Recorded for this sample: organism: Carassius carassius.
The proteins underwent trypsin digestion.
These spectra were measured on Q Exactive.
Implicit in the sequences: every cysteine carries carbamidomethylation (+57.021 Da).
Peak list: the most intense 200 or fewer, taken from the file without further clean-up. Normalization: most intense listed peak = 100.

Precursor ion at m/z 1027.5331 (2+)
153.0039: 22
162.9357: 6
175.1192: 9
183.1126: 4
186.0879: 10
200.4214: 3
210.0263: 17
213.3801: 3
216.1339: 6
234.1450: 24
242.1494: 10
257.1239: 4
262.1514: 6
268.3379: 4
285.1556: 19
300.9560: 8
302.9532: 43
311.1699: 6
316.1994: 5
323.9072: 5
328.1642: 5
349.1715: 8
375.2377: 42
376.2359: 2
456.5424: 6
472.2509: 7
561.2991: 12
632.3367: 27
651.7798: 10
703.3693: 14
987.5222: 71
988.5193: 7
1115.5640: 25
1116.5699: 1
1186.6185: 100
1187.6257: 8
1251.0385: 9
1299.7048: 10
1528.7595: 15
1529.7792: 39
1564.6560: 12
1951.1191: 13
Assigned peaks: y1 +R 175.1192, y2 +S 262.1514, y3 +L 375.2377, y5 +AD 561.2991, y6 +A 632.3367, y7 +A 703.3693, y10 +GNL 987.5222, y12 +AQ 1186.6185, y13 +I 1299.7048, y15 +ND 1528.7595, b3 +AAV 242.1494, y4-H2O 472.2509, int(GQ) 186.0879, int(AQG) 257.1239, int(VGQ) 285.1556, y10 iso1 988.5193, y12 iso1 1187.6257
Match: AAVGQVNDIAQGNLAAADLSR (prob. 0.99)
Modified residues: none; Elemental formula: C85H144N28O31; Theoretical neutral mass: 2053.0552 Da; Intensity explained: 56%; Backbone bonds with an ion: 11 of 20; Observed mass: 2053.052 Da; Order taken from the database: A1-V3, G4-V6, N7-D8, A10-Q11, G12-L14, A17-D18